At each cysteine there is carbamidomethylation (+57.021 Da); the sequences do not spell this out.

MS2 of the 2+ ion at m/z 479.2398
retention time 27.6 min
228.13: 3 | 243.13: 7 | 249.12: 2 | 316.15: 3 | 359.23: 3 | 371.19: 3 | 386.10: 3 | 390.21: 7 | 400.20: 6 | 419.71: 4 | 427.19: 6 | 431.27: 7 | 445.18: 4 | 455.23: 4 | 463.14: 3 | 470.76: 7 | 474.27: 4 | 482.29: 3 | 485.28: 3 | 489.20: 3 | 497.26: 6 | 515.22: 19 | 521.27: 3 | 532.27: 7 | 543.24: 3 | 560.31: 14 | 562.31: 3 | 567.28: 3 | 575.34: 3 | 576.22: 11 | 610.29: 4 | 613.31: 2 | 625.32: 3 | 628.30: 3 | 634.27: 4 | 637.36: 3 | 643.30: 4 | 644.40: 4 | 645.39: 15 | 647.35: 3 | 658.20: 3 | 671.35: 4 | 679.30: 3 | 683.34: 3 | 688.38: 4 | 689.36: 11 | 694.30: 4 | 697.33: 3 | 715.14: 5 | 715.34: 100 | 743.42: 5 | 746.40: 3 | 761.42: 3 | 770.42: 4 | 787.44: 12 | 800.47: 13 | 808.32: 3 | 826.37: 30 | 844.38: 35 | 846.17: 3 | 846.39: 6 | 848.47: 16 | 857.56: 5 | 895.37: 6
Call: IESLDMLH, probability 0.99
Elemental formula: C41H68N10O14S | Mass error: +1.4 ppm | Share of listed intensity explained: 44% | Bonds covered: 5 of 7 | From protein: HTH CENPB-type domain-containing protein (PDIGIT_LOCUS6087, A0A9W4XU83) | Position in protein: 676-683 | Neutral mass: 956.465 Da | Stretches of unproven order: M6-H8
Fragment ions:
b(2)	243.13
internal SLD	316.15
y(3)	400.20
internal ESLD	445.18
y(4)	515.22
y(5)-H2O	610.29
y(5)	628.30
y(6)-H2O	697.33
y(6)	715.34
y(7)-H2O	826.37
y(7)	844.38

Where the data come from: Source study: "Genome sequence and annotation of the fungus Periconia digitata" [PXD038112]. This sample is of Periconia digitata origin. Conditions of this sample: strain: Y3 (CNCM I-4278); material: mycelium. Proteins were proteolysed with trypsin. The peptides were measured on timsTOF Pro.